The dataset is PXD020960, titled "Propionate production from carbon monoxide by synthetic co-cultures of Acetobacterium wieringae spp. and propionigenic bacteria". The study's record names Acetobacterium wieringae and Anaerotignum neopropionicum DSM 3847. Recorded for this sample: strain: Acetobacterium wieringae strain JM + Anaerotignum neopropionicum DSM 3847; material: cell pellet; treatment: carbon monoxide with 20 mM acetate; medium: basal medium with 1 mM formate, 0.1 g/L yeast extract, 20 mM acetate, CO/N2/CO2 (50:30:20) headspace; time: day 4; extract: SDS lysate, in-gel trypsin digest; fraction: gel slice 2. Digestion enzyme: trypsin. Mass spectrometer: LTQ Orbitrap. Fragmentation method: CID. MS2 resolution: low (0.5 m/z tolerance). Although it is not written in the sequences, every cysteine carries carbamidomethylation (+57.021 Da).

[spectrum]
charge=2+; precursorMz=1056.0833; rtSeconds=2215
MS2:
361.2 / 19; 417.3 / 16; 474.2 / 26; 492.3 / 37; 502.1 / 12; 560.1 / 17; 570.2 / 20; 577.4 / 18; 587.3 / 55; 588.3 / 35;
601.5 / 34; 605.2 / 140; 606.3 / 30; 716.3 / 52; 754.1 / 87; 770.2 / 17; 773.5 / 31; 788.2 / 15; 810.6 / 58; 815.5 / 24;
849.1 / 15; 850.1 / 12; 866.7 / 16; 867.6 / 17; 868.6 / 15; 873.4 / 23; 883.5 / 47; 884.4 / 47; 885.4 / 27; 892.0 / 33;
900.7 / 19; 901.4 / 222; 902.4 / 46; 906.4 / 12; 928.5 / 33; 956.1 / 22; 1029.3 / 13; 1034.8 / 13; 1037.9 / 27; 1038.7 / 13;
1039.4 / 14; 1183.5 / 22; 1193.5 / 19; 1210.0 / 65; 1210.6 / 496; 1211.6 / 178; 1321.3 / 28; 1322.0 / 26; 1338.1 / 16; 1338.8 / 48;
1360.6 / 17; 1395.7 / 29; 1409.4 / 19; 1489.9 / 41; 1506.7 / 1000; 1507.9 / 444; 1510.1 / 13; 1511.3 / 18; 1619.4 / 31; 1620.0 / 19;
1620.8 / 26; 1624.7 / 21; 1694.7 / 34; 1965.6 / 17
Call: LSQYLPAQPGQIVDLAGNVK [99%]
Modified residues: none
Elemental formula: C95H155N25O29
Monoisotopic mass: 2110.1423 Da
Precursor mass error: +4.6 ppm
Cleavages seen: 11 of 19
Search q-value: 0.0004
Cleavage: one end was not made by the enzyme
Stretches of unproven order: L1-S2, P6-A7, P9-Q11, L15-A16, G17-K20
What each peak is:
474.2  b4-H2O+
492.3  b4+
587.3  b5-H2O+
601.5  y6+
605.2  b5+
606.3  b5+ M+1
716.3  y7+
754.1  y15++
773.5  b7+
810.6  y16++
815.5  y8+
873.4  a8+
883.5  b8-H2O+
884.4  b8-NH3+
885.4  b8-NH3+ M+1
892.0  y17++
901.4  b8+
902.4  b8+ M+1
928.5  y9+
956.1  y18++
1183.5  b11+
1210.6  y12+
1211.6  y12+ M+1
1338.8  y13+
1395.7  b13+
1489.9  y15-NH3+
1506.7  y15+
1694.7  b16+